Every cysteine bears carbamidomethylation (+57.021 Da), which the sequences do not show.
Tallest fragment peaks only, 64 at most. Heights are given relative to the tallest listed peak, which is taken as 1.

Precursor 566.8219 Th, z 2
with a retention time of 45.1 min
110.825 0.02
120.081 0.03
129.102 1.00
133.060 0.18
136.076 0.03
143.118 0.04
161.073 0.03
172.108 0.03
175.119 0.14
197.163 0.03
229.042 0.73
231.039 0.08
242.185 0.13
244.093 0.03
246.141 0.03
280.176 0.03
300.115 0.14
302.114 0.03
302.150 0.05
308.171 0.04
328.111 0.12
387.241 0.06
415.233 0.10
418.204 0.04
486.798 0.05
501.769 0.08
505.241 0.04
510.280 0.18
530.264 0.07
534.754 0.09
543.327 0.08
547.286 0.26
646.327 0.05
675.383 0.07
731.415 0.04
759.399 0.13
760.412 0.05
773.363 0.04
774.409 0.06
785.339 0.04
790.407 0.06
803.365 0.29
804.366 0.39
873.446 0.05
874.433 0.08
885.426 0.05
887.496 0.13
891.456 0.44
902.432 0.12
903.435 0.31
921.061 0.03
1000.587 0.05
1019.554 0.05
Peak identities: 133.060 is y1 | 246.141 is y2 | 547.286 is y5 | 675.383 is y6 | 790.407 is y7 | 891.456 is y8 | 1019.554 is y9 | 510.280 is y9++ | 242.185 is b2 | 887.496 is b8 | 1000.587 is b9 | 530.264 is y5-NH3 | 873.446 is y8-H2O | 874.433 is y8-NH3 | 501.769 is y9-NH3++ | 302.150 is int PFG | 415.233 is int PFGI | 120.081 is imm F
Assignment: IKTDKPFGIN, very high, 99%
Mods: none
Molecular formula: C52H85N13O15
Calculated monoisotopic mass: 1131.6288 Da
Mass error: +0.4 ppm
Matched intensity: 31%
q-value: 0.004
Observed mass: 1131.629 Da

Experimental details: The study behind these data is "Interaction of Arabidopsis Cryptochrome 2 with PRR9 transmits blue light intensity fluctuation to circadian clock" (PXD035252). Taxonomy: Arabidopsis thaliana. Conditions of this sample: genotype: PRR9:PRR9-GFP transgenic; material: seedlings; treatment: blue light 40 µmol m-2 s-1; time: 5 h blue light from ZT0 (ZT5); medium: MS medium with 3% sucrose; extract: GFP-Trap immunoprecipitation of PRR9-GFP, on-bead trypsin digest. The digestion used trypsin. Acquisition: HCD on Orbitrap Fusion Lumos.